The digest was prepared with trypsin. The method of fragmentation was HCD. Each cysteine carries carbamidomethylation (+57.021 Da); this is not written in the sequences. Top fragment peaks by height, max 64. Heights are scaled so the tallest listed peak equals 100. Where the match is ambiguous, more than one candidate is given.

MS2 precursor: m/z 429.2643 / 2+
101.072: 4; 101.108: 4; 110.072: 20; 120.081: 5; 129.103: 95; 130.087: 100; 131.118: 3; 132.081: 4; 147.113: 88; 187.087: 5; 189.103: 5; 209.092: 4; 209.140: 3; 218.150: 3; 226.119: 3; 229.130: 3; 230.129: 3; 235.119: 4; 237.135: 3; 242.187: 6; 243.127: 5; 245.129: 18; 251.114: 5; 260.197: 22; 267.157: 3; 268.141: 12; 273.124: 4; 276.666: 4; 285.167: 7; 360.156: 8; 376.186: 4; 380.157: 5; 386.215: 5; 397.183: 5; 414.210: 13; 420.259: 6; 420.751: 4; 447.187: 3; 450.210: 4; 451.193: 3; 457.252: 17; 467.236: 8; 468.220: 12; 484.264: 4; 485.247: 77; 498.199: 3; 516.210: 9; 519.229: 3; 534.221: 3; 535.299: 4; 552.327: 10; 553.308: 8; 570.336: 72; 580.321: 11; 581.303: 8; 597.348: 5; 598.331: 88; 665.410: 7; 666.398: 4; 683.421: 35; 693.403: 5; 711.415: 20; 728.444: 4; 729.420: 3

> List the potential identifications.
QREAILK
Reliability: 99%

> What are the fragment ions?
101.072,a1
101.108,imm(K)
129.103,y1-H2O
130.087,y1-NH3
147.113,y1
242.187,y2-H2O
243.127,b4++
260.197,y2
267.157,b2-H2O
268.141,b2-NH3
285.167,b2
386.215,a3
397.183,b3-NH3
414.210,b3
420.259,parent-H2O++
420.751,parent-NH3++
457.252,a4
467.236,b4-H2O
468.220,b4-NH3
485.247,b4
570.336,a5
580.321,b5-H2O
581.303,b5-NH3
598.331,b5
683.421,a6
693.403,b6-H2O
711.415,b6

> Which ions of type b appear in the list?
b2, b3, b4, b5 and b6.

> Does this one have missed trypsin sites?
missed=1; after R2.

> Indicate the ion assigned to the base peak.
The signal at m/z 130.087 is annotated y1-NH3: the last residue (K), charge 1+ after loss of ammonia.